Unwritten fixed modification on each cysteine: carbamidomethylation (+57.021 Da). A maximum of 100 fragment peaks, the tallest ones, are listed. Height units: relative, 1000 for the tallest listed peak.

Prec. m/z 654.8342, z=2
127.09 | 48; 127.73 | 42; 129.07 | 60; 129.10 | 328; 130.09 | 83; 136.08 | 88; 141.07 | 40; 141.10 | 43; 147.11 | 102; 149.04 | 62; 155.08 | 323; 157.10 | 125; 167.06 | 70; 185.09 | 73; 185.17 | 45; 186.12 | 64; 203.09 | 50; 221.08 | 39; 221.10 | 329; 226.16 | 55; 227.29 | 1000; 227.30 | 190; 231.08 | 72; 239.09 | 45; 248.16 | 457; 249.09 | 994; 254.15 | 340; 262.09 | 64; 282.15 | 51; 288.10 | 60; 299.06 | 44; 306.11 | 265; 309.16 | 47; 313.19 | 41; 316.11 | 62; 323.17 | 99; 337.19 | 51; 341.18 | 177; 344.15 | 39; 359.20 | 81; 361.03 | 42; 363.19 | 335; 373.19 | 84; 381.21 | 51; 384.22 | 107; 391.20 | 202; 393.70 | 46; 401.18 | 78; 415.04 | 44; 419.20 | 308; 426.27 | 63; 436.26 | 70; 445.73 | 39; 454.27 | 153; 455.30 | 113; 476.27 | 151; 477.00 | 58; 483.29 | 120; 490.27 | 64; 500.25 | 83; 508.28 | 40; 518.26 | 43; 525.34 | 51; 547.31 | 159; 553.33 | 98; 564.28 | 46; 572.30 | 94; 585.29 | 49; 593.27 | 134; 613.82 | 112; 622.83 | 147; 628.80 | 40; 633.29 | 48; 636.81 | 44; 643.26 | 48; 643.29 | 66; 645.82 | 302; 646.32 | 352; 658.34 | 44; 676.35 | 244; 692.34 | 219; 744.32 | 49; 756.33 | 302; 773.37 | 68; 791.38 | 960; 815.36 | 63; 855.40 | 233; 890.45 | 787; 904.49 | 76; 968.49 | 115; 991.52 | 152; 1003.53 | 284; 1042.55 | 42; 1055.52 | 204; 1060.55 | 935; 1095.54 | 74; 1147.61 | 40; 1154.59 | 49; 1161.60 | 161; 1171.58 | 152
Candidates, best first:
1) PGVSLVYSM(ox)PSR (confidence 98%)
PTMs: oxidation on M9
Monoisotopic mass: 1307.6544 Da
Mass error: -0.4 ppm
Share of listed intensity explained: 25%
Backbone bonds with an ion: 7 of 11
From protein: Endothelial cell-selective adhesion molecule (ESAM, Q96AP7)
Species: Homo sapiens
Precursor neutral mass: 1307.654 Da
Stretches of unproven order: P1-G2, S8-M9, P10-R12
Interpreted peaks: 127.09 (a2+); 136.08 (imm Y); 155.08 (b2+); 226.16 (a3+); 254.15 (b3+); 313.19 (a4+); 323.17 (b4-H2O+); 341.18 (b4+); 359.20 (y3+); 419.20 (y7-H2O++); 426.27 (a5+); 436.26 (b5-H2O+); 454.27 (b5+); 525.34 (a6+); 553.33 (b6+); 593.27 (y5+); 646.32 (prec-NH3++); 692.34 (y6-CH4SO+); 756.33 (y6+); 855.40 (y7+); 904.49 (y8-CH4SO+); 968.49 (y8+); 991.52 (y9-CH4SO+); 1055.52 (y9+); 1147.61 (y11-CH4SO+); 1154.59 (y10+)

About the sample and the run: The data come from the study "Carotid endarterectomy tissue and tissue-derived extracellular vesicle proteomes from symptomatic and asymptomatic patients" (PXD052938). The sample under study is from Homo sapiens. Enzyme: trypsin. Which instrument and fragmentation? Orbitrap Exploris 480 and HCD.